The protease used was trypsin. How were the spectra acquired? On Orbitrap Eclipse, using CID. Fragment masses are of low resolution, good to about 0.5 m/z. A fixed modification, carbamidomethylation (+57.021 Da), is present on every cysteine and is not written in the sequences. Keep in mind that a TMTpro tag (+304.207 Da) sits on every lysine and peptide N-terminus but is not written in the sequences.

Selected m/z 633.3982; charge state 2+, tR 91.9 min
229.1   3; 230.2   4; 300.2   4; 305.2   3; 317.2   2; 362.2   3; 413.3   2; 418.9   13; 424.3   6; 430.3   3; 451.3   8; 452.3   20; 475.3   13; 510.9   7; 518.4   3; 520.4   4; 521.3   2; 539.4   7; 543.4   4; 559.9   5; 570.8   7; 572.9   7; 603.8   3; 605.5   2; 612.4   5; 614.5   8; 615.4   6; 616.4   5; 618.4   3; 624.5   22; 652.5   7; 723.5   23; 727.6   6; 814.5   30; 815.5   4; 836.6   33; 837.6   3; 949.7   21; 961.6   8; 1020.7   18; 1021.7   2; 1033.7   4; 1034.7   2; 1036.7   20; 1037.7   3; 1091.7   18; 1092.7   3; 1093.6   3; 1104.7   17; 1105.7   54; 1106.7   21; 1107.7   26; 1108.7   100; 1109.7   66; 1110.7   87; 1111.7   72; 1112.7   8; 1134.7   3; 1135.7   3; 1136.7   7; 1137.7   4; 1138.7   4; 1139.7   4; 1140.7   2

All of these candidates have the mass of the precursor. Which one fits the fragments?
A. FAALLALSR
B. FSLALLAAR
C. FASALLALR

Option B: FSLALLAAR. Looking at matched b and y ions, we get 3 for A, 14 for B and 3 for C.

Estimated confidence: confident
Matched peaks:
ion	m/z
b5	836.6
y8	814.5
b4	723.5
b6	949.7
b1	452.3
b7	1020.7
b8	1091.7
y6	614.5
b2	539.4
b3	652.5
a1	424.3
y7	727.6
y3-NH3	300.2
y8 iso1	815.5
y5	543.4
y4	430.3
b5 iso1	837.6
b8 iso1	1092.7
y2-NH3	229.1
b7 iso1	1021.7
y4-NH3	413.3
y3	317.2